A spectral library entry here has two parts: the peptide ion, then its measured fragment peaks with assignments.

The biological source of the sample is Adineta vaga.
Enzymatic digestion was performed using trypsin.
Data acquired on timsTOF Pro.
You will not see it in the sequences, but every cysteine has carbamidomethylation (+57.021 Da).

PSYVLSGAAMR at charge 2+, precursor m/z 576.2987
705.371 (100%) <y7>; 592.287 (69%) <y6>; 804.443 (36%) <y8>; 1054.539 (34%) <y10>; 967.502 (31%) <y9>; 348.155 (24%) <b3>; 513.218 (19%); 805.435 (19%); 419.230 (17%) <a4>; 826.393 (14%)
330.147 (13%) <b3-H2O>; 505.254 (12%) <y5>; 448.226 (11%) <y4>; 793.334 (11%); 713.307 (9%); 687.363 (9%) <y7-H2O>; 568.761 (8%); 941.414 (8%); 606.338 (7%); 939.479 (7%)
675.354 (7%); 765.384 (6%); 559.754 (6%); 562.258 (6%); 995.417 (6%); 568.261 (5%); 289.135 (5%) <y2-NH3>; 510.797 (5%); 802.455 (5%); 475.263 (5%)
678.308 (5%); 578.313 (5%); 892.401 (5%); 734.441 (4%); 447.221 (4%) <b4>; 414.218 (4%); 504.212 (4%); 578.249 (4%); 432.218 (4%); 256.131 (4%)
1007.476 (4%); 567.291 (4%) <parent-H2O²⁺>; 804.421 (4%); 578.301 (4%); 1025.418 (4%); 811.348 (4%); 491.729 (4%); 505.274 (4%); 519.832 (4%); 599.074 (4%)
504.239 (4%); 1004.536 (4%); 812.403 (4%); 360.174 (3%) <y3-NH3>; 461.241 (3%); 571.246 (3%); 224.047 (3%); 592.325 (3%); 612.246 (3%); 846.428 (3%) <b9>
323.176 (3%); 469.698 (3%); 557.772 (3%); 596.358 (3%); 602.317 (3%); 806.452 (3%); 1064.525 (3%); 531.321 (3%); 350.535 (3%); 445.211 (3%)
671.454 (3%); 594.289 (3%); 568.304 (3%); 911.486 (3%); 377.194 (3%) <y3>; 518.310 (3%); 731.422 (3%); 910.448 (3%); 566.799 (3%); 251.102 (3%) <internal-SY>
467.177 (3%); 481.259 (3%); 612.264 (3%); 659.386 (3%); 664.391 (3%); 754.389 (3%); 512.815 (3%); 696.313 (3%); 910.423 (3%); 453.736 (3%)
499.290 (3%); 500.271 (3%); 523.250 (3%); 680.310 (3%); 312.191 (3%); 427.690 (3%); 501.308 (3%); 258.109 (3%); 707.394 (3%); 464.269 (3%)
How sure: confident, 99%